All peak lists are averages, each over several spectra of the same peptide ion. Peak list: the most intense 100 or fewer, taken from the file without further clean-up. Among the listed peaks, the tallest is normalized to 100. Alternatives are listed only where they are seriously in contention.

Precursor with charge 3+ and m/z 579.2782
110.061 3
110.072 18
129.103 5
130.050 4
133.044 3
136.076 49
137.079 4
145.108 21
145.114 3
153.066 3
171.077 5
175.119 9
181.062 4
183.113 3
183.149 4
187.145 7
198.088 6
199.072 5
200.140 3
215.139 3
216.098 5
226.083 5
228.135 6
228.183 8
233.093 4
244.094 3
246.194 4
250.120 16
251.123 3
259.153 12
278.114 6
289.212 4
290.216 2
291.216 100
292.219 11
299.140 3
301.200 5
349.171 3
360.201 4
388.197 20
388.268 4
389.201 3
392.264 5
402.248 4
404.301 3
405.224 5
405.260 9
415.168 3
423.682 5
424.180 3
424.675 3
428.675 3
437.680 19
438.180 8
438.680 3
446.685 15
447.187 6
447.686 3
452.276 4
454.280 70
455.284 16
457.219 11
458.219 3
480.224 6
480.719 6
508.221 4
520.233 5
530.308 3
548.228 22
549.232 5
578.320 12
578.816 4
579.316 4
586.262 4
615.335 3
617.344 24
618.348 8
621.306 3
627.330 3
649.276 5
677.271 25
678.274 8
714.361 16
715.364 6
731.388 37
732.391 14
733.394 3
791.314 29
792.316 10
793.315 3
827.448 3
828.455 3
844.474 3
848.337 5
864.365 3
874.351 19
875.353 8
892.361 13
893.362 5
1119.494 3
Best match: [iTRAQ4plex]-NEC[Carbamidomethyl]ENTLNYYK[iTRAQ4plex], probability 0.99
Calculated monoisotopic mass: 1734.8127 Da
Share of listed intensity explained: 71%
Cleavages seen: 10 of 10
Residues whose order the peaks leave open: none
Marked peaks:
y1: 291.216
y2: 454.280
imm Y: 136.076
y4: 731.388
b5: 791.314
b4: 677.271
y3: 617.344
b3: 548.228
tag ion: 145.108
b2: 388.197
b6-H2O: 874.351
y4-NH3: 714.361
NY-CO internal: 250.120
y2 isotope: 455.284
y4 isotope: 732.391
b6: 892.361
b1: 259.153
y1 isotope: 292.219
b5 isotope: 792.316
y3 isotope: 618.348
b6-H2O isotope: 875.353
b4 isotope: 678.274
TL-CO internal: 187.145
y4-NH3 isotope: 715.364
NT-H2O internal: 198.088
LN internal: 228.135
NY internal: 278.114
a3: 520.233
b3 isotope: 549.232
b6 isotope: 893.362
NT internal: 216.098
a4: 649.276
EN-H2O internal: 226.083
imm Y isotope: 137.079
a2: 360.201
a6: 864.365
b2 isotope: 389.201
b5 2nd isotope: 793.315
LN-CO internal: 200.140
y5: 844.474
imm C(cam): 133.044
EN internal: 244.094
y5-NH3: 827.448
NY-CO internal isotope: 251.123
y5-NH3 isotope: 828.455
y4 2nd isotope: 733.394
TL internal: 215.139
b8: 1119.494
ENTL internal: 458.219

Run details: The sample originates from Plasmodium falciparum. Fragmentation was done with HCD.